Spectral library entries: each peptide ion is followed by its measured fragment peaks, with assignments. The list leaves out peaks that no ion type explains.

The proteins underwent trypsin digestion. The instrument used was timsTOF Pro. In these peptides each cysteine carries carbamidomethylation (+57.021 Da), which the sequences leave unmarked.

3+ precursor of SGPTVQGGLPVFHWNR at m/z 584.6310
- 325.155|13 <b4-18>
- 325.181|11 <int(GGLP)>
- 356.188|8 <int(QGGL)>
- 380.191|7 <y5^2+>
- 475.235|23 <y3>
- 478.243|54 <y7^2+>
- 481.250|7 <int(PVFH)>
- 536.616|9 <y14^3+>
- 563.295|16 <y9^2+>
- 578.627|12 <precursor-18^3+>
- 591.798|27 <y10^2+>
- 612.302|7 <y4>
- 647.321|20 <y11-17^2+>
- 647.823|29 <y11-17^2+ iso1>
- 655.833|21 <y11^2+>
- 705.368|8 <y12^2+>
- 759.364|100 <y5>
- 858.435|21 <y6>
- 955.474|98 <y7>
Reliability: 99%

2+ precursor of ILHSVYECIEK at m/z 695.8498
- 276.153|38 <y2>
- 336.238|31 <a3>
- 364.232|75 <b3>
- 451.260|29 <b4>
- 549.260|25 <y4>
- 573.761|56 <y9-18^2+>
- 582.763|99 <y9^2+>
- 622.795|48 <b10^2+>
- 639.304|50 <y10^2+>
- 678.307|15 <y5>
- 842.430|25 <b7>
- 940.432|30 <y7>
- 984.458|25 <b8-18>
- 1027.462|100 <y8>
- 1164.534|33 <y9>
Reliability: 99%

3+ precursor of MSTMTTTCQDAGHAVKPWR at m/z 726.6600
- 302.113|28 <b3-18>
- 320.127|10 <b3>
- 423.169|12 <a4>
- 451.163|7 <b4>
- 458.245|30 <y3>
- 511.280|11 <y9^2+>
- 586.341|13 <y4>
- 653.970|16 <y17^3+>
- 685.398|12 <y5>
- 712.839|21 <y12^2+>
- 713.342|35 <y12^2+ iso1>
- 756.443|38 <y6>
- 763.366|30 <y13^2+>
- 805.370|13 <y14-17^2+>
- 813.887|45 <y14^2+>
- 855.887|7 <y15-17^2+>
- 864.409|100 <y15^2+>
- 921.426|7 <y16-17^2+>
- 929.921|25 <y16^2+>
- 930.429|32 <y16^2+ iso1>
- 950.527|6 <y8>
- 980.463|6 <y17^2+>
- 1021.552|9 <y9>
- 1023.963|24 <y18^2+>
Reliability: 99%